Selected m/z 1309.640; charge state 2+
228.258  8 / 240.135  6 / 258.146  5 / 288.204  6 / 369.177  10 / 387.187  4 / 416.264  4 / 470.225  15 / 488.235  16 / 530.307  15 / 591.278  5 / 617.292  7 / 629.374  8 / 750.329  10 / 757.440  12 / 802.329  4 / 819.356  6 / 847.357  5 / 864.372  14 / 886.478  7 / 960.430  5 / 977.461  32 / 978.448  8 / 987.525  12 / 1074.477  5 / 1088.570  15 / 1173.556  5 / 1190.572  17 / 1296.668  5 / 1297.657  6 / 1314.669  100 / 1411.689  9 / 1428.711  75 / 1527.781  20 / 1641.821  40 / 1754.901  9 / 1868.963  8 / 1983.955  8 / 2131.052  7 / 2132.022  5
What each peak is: b2-H2O 240.135, b2 258.146, y2 288.204, b3-H2O 369.177, b3 387.187, y3 416.264, b4-H2O 470.225, b4 488.235, y4 530.307, b5-H2O 617.292, y5 629.374, b6 750.329, y6 757.440, b7-NH3 847.357, b7 864.372, y7 886.478, b8-NH3 960.430, b8 977.461, y8 987.525, b9-NH3 1074.477, y9 1088.570, b10-NH3 1173.556, b10 1190.572, y11-H2O 1296.668, y11-NH3 1297.657, y11 1314.669, y12-NH3 1411.689, y12 1428.711, y13 1527.781, y14 1641.821, y15 1754.901, y16 1868.963, y17 1983.955, y18 2131.052
Proposed sequence: [Carbamidomethyl]-LSETFDNLNVNPETTEQVNQLR
Posterior probability: 65%
Other candidates: anything else 35%
Observed mass: 2617.265 Da

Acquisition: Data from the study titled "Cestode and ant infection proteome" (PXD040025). Species of origin: Temnothorax nylanderi. The protease here was trypsin. Instrument: Q Exactive HF (fragmentation by HCD).